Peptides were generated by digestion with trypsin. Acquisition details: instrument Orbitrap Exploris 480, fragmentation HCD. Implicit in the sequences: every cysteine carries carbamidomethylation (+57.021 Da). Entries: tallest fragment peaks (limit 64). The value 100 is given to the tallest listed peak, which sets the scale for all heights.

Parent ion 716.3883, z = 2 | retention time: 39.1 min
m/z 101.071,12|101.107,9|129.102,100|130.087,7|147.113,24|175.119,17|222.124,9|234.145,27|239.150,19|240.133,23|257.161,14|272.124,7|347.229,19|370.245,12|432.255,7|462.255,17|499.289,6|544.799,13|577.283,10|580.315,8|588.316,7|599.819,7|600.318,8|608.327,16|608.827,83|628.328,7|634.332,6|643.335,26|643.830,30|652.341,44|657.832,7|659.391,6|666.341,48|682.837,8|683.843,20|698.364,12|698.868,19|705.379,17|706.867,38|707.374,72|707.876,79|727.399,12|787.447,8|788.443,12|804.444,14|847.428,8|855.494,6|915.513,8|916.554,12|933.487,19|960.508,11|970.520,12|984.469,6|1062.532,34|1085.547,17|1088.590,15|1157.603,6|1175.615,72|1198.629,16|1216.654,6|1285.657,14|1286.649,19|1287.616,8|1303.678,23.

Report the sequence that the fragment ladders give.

Precursor record: m/z 716.3883 | charge 2+ | neutral mass 1430.762 Da.

In the y series, reading runs from the C-terminus and begins at water plus a proton (19.018):
y1 147.113: +128.095 = K
y2 234.145: +87.032 = S
y3 347.229: +113.084 = L/I
y4 462.255: +115.026 = D
y5 577.283: +115.028 = D
y6 705.379: +128.096 = K
y7 804.444: +99.065 = V
y8 933.487: +129.043 = E
y9 1062.532: +129.045 = E
y10 1175.615: +113.083 = L/I
y11 1303.678: +128.063 = Q
End of the y ladder to MH+: 128.09 = K

With a proton (1.007) as the starting point, the b ladder from the N-terminus reads:
b2 257.161: +256.154 = a gap (could be K + Q, in either order)
b3 370.245: +113.084 = L/I
b4 499.289: +129.044 = E
b5 628.328: +129.039 = E
b6 727.399: +99.071 = V
b7 855.494: +128.095 = K
b8 970.520: +115.026 = D
b9 1085.547: +115.027 = D
b10 1198.629: +113.082 = L/I
b11 1285.657: +87.028 = S
Difference between MH+ less water and the last b ion: 128.10 = K

The assignment is KQLEEVKDDLSK, and calculation gives its mass as 1430.762 Da. The steps do not tell L from I, so the letters chosen there are not shown by the ladders.

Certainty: 0.99
Annotated peaks: y1-H2O = 129.10, parent-NH3++ = 707.88, y10 = 1175.62, y11++ = 652.34, y9 = 1062.53, y11-NH3++ = 643.83, y2 = 234.15, b11++ = 643.34, y1 = 147.11, b2-NH3 = 240.13, y11 = 1303.68, y8 = 933.49, y3 = 347.23, y11-NH3 = 1286.65, b2-H2O = 239.15, y6 = 705.38, y4 = 462.26, b9 = 1085.55, b10 = 1198.63, b2 = 257.16, y7 = 804.44, b11 = 1285.66, b8 = 970.52, Imm-Q = 101.07, b6 = 727.40, b3 = 370.25, y5 = 577.28, a1 = 101.11, b10++ iso1 = 600.32, y1-NH3 = 130.09, b5 = 628.33, b10++ = 599.82, y10++ = 588.32, b4 = 499.29, b7 = 855.49, y10-H2O = 1157.60, b11-H2O++ = 634.33